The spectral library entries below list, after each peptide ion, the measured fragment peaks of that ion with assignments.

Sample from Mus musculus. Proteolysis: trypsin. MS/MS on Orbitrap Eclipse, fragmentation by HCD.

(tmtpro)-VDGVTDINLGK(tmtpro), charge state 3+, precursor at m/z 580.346
183.113 3 int. VT-H2O
200.139 6 int. IN-CO
201.123 7 int. VT
217.082 8 int. TD
228.135 5 int. IN
229.119 2 int. DI
230.171 4
305.215 4 whole tag
315.201 4
316.209 2
324.207 2
338.204 4
376.289 2 a1
379.722 10
388.289 2
388.728 7
404.283 10 b1
437.236 4
451.320 17 y1
507.339 3
508.342 88 y2
519.310 14 b2
575.330 2
576.332 49 b3
616.347 3
621.426 20 y3
631.411 3
647.406 10 a4
675.400 39 b4
718.443 13 y4-NH3
735.469 18 y4
746.437 3
758.438 4 b5-H2O
776.448 10 b5
831.527 2 y5-NH3
873.464 4 b6-H2O
890.472 3
891.475 100 b6
1004.560 8 b7
1118.602 11 b8
Conf.: 99%

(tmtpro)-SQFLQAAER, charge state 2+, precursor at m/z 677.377
175.119 25 y1
181.599 7
181.606 10
201.087 4
230.170 6
269.125 4
358.172 5 y3-NH3
375.199 5 y3
389.218 4 int. QFL
390.733 6
392.246 6 b1
429.210 5 y4-NH3
446.236 6 y4
520.306 13 b2
557.266 4 y5-NH3
574.295 5 y5
639.379 6 a3
667.374 30 b3
687.379 7 y6
780.458 18 b4
834.447 7 y7
908.517 13 b5
962.506 10 y8
979.554 8 b6
1049.539 9
1121.570 5
1124.582 15
1175.587 12
1178.599 6
1179.601 9
1181.602 11
1192.609 62
1193.608 100
1196.620 56
1197.622 60
1198.627 84
1222.609 5
1223.612 5
1225.619 5
1226.626 5
Conf.: 99%

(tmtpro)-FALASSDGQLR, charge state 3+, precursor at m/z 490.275
136.076 3
147.077 2
175.119 6 y1
181.604 4
230.171 10
233.181 5
271.177 2 y2-NH3
305.215 13 whole tag
348.257 16
376.252 71
405.279 3
418.300 2
419.258 2
419.295 11
424.288 4 a1
433.274 100
446.305 3
447.289 68
451.321 2
452.283 20 b1
456.258 2 y4-NH3
462.300 70
462.343 4
473.284 24 y4
495.326 5 a2
522.318 2
523.321 54 b2
588.311 12 y5
608.410 5 a3
636.405 29 b3
664.367 2
675.343 14 y6
707.442 7 b4
726.354 3
744.364 2 y7-H2O
762.375 20 y7
772.360 2
797.390 2
815.402 5 y8-H2O
833.412 11 y8
Conf.: 99%